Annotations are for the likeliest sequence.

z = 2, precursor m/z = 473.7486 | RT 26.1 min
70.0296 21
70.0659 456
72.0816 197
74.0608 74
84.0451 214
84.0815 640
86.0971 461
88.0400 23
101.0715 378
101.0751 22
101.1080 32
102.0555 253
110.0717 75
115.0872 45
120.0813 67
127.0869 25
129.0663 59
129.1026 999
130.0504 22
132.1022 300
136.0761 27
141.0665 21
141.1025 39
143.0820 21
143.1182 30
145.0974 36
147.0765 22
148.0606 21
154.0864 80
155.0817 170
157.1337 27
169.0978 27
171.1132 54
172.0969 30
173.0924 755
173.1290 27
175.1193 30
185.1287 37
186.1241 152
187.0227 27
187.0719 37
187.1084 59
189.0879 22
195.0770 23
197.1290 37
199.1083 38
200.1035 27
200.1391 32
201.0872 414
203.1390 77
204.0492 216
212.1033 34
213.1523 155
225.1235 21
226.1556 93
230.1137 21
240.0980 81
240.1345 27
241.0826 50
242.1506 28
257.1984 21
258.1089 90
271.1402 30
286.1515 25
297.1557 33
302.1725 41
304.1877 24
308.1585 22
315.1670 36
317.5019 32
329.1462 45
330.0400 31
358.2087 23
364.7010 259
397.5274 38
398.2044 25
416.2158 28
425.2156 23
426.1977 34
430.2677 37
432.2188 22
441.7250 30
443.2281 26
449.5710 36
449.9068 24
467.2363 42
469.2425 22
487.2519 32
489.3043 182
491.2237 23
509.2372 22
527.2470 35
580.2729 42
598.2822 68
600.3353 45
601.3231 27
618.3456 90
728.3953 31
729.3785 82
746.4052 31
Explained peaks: 74.0608 [imm(T)], 84.0451 [imm(E-18)], 84.0815 [imm(K-17)], 86.0971 [imm(L/I)], 101.0715 [imm(Q)], 101.1080 [imm(K)], 102.0555 [imm(E)], 132.1022 [y1], 173.0924 [a2], 185.1287 [y2-18], 201.0872 [b2], 203.1390 [y2], 297.1557 [int(EGK-18)], 304.1877 [y3], 315.1670 [int(EGK)], 329.1462 [b3], 358.2087 [int(GKTA)], 364.7010 [y7-18^2], 416.2158 [int(EGKT)], 443.2281 [int(QEGK)], 489.3043 [y5], 600.3353 [y6-18], 601.3231 [y6-17], 618.3456 [y6], 728.3953 [y7-18], 729.3785 [y7-17], 746.4052 [y7]
Leading candidate: AEQEGKTAL
Match probability: 0.99
Calculated mass: 945.4767 Da | Mass error: +6.3 ppm | Bond coverage: 6 of 8 | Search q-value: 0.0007 | Protein match: Centrosome-associated protein CEP250 (CEP250, Q9BV73) | Position in protein: 836-844 | Taxon: Homo sapiens | Observed mass: 945.483 Da | Order not shown by the fragments: A1-E2, G5-K6

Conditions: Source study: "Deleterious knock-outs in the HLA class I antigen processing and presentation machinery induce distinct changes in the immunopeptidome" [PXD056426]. Species: Homo sapiens. Sample conditions: strain: HAP1; material: cultured cells; extract: HLA class I immunopeptides (W6/32 immunoprecipitation). Sample preparation did not include digestion with a protease. Acquisition: HCD on Q Exactive HF.